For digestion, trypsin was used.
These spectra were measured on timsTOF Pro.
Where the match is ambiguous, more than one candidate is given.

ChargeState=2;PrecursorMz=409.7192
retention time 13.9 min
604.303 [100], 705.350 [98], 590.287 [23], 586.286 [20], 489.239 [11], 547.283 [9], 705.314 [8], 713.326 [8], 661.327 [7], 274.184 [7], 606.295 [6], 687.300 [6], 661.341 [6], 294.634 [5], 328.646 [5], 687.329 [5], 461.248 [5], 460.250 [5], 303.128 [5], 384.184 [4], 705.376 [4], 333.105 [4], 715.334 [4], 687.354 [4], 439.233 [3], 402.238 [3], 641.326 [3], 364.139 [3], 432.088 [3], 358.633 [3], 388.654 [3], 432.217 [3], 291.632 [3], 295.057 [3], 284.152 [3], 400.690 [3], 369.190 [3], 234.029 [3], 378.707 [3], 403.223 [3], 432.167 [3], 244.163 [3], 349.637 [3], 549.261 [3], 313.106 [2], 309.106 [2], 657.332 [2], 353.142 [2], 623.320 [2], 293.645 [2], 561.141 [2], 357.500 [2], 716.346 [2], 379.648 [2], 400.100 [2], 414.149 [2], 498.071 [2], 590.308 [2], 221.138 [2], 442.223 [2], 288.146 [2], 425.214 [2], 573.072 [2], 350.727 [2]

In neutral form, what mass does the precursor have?
817.424 Da [(m/z − 1.00728) × 2].

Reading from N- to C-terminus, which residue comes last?
Arginine, R.

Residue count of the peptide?
A total of 8 residues.

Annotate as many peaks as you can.
274.184: y2, 403.223: y3, 460.250: y4, 547.283: y5, 604.303: y6, 705.350: y7, 586.286: y6-H2O, 244.163: a3, 303.128: int. TGSG

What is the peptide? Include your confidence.
ITGSGEVR
Reliability: 0.99

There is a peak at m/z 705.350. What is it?
The peak at m/z 705.350 is the ion y7, which here means the last 7 residues (TGSGEVR), charge 1+.

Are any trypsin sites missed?
No site was missed.

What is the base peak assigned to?
m/z 604.303 is assigned as y6, that is, the last 6 residues (GSGEVR), charge 1+.